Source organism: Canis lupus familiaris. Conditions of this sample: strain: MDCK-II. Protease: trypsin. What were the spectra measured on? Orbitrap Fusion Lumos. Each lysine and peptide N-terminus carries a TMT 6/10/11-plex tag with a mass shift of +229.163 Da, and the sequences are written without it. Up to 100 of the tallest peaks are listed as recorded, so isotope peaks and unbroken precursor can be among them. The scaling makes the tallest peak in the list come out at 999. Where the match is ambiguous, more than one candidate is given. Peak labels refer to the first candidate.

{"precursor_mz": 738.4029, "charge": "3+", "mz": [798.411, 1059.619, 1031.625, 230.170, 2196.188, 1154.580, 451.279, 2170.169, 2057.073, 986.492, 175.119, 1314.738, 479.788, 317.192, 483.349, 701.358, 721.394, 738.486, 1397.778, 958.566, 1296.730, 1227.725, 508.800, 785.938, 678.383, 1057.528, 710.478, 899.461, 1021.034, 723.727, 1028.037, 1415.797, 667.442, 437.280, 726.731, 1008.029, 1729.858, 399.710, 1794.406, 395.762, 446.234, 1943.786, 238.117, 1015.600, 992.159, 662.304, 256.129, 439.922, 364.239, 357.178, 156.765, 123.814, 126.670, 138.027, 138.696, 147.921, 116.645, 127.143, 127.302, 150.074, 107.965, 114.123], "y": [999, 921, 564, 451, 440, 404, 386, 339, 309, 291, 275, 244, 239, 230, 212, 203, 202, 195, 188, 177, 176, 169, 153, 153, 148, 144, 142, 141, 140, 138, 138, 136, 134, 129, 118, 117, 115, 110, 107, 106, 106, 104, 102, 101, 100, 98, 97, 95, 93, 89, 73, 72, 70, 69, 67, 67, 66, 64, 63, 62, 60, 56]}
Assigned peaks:
175.119 → y1
230.170 → intact tag
238.117 → internal GTP-H2O
256.129 → internal GTP
317.192 → y3
357.178 → internal TPAS
399.710 → y8++
446.234 → y4
451.279 → b4++
479.788 → b5++
701.358 → y7
798.411 → y8
899.461 → y9
958.566 → b5
986.492 → y10
1031.625 → a6
1057.528 → y11
1059.619 → b6
1154.580 → y12
1227.725 → b8
1296.730 → b9-H2O
1314.738 → b9
1397.778 → b10-H2O
1415.797 → b10
Best hit: QKGEGTPASTPGPTEAAR
Match confidence: 99%
Alternatives: none close
Formula: C88[13C]8H159N25[15N]2O32
Calculated monoisotopic mass: 2212.1854 Da
Precursor mass error: +0.7 ppm
Matched intensity: 58%
Backbone bonds with an ion: 11 of 17
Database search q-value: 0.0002
Protein: MICOS complex subunit MIC60 (IMMT, A0A8C0ML82)
Residues: 131-148
Precursor neutral mass: 2212.187 Da